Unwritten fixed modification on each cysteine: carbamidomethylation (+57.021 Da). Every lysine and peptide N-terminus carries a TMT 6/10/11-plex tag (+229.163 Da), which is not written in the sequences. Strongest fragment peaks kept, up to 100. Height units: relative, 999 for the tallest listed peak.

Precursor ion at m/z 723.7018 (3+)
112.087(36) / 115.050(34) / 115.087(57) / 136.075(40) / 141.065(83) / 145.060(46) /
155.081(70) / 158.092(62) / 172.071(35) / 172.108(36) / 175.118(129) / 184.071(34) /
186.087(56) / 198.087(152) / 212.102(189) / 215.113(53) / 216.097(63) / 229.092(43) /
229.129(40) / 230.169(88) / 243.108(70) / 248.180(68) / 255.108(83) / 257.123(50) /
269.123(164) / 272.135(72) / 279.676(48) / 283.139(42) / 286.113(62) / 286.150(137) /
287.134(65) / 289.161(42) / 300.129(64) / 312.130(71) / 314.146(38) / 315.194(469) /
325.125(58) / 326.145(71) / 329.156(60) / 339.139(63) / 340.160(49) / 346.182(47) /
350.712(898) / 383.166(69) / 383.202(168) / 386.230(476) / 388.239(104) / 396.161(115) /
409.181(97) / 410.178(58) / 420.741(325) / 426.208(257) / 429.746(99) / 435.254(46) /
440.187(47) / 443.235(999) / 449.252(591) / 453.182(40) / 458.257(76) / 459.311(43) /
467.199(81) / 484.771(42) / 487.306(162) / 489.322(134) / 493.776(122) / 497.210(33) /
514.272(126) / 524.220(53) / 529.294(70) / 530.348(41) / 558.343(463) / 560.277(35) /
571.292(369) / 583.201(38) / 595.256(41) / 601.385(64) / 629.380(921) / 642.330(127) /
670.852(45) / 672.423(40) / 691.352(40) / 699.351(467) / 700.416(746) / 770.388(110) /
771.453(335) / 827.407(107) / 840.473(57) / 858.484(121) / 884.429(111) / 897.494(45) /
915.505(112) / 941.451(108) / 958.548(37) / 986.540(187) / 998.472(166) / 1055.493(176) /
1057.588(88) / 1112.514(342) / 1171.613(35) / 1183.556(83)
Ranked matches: {"GTVAAAASGAAGGGGGGAGAGAPGGGR": 0.99}
Modified residues: only the fixed ones
Theoretical neutral mass: 2168.0885 Da
Backbone bonds with an ion: 24 of 26
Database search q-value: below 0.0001
Protein match: Integrator complex subunit 3 (Ints3, Q7TPD0)
Residues: 8-34
Protein's organism: Mus musculus
Neutral mass: 2168.084 Da
Interpreted peaks: 175.118 (y1) | 289.161 (y3) | 346.182 (y4) | 443.235 (y5) | 514.272 (y6) | 571.292 (y7) | 286.150 (y7++) | 642.330 (y8) | 699.351 (y9) | 770.388 (y10) | 827.407 (y11) | 884.429 (y12) | 941.451 (y13) | 998.472 (y14) | 1055.493 (y15) | 1112.514 (y16) | 1183.556 (y17) | 388.239 (b2) | 487.306 (b3) | 558.343 (b4) | 629.380 (b5) | 700.416 (b6) | 771.453 (b7) | 858.484 (b8) | 915.505 (b9) | 986.540 (b10) | 1057.588 (b11) | 1171.613 (b13) | 158.092 (y1-NH3) | 215.113 (y2-NH3) | 272.135 (y3-NH3) | 329.156 (y4-NH3) | 426.208 (y5-NH3) | 840.473 (b8-H2O) | 897.494 (b9-H2O) | 459.311 (a3) | 530.348 (a4) | 601.385 (a5) | 672.423 (a6) | 958.548 (a10) | 115.050 (int GG) | 145.060 (int SG) | 155.081 (int PG) | 172.071 (int GGG) | 186.087 (int AGG) | 198.087 (int ASG-H2O) | 212.102 (int PGG) | 216.097 (int ASG) | 229.092 (int GGGG) | 243.108 (int AGGG) | 257.123 (int GAAG) | 269.123 (int PGGG) | 283.139 (int GAPG) | 287.134 (int AASG) | 112.087 (Imm-R-NH3) | 230.169 (tag ion)

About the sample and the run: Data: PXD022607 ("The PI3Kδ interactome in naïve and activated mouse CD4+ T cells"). The sample under study is from Mus musculus. Sample details: material: CD4+ T cell blasts; extract: streptavidin affinity purification; mixed: p110δ-AviTag vs control pull-down, unstimulated vs TCR-stimulated. The digesting enzyme was trypsin. Instrument: Q Exactive Plus, HCD.